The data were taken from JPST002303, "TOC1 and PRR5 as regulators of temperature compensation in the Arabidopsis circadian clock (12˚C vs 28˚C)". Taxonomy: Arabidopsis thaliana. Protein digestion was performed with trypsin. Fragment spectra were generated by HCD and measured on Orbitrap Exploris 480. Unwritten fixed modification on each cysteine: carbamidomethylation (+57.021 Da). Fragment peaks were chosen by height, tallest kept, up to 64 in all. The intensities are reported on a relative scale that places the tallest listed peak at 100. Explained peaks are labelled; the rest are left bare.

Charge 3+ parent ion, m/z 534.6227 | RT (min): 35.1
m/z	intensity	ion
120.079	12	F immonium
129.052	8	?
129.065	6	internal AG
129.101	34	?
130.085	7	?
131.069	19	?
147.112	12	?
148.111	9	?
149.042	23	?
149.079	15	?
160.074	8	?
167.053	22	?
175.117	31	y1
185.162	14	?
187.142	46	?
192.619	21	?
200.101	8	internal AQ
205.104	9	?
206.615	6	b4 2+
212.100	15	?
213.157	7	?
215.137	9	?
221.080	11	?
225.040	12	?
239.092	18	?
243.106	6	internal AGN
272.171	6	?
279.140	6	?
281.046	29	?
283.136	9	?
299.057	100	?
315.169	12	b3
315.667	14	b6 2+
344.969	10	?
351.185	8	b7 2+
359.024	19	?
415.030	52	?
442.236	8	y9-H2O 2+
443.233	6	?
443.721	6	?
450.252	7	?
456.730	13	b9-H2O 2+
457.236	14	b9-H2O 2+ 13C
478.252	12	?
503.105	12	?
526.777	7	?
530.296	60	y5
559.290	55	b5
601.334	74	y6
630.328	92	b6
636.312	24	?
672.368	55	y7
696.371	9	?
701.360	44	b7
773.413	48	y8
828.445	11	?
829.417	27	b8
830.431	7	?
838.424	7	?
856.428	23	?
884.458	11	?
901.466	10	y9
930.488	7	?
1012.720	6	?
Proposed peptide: RGTPFAAQTAAGNAIR, probability 99%
Modified residues: none; Calculated monoisotopic mass: 1600.8434 Da; Bonds covered: 10 of 15; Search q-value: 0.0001; Protein's organism: Arabidopsis thaliana; Neutral mass: 1600.846 Da; Order not shown by the fragments: R1-T3, G12-I15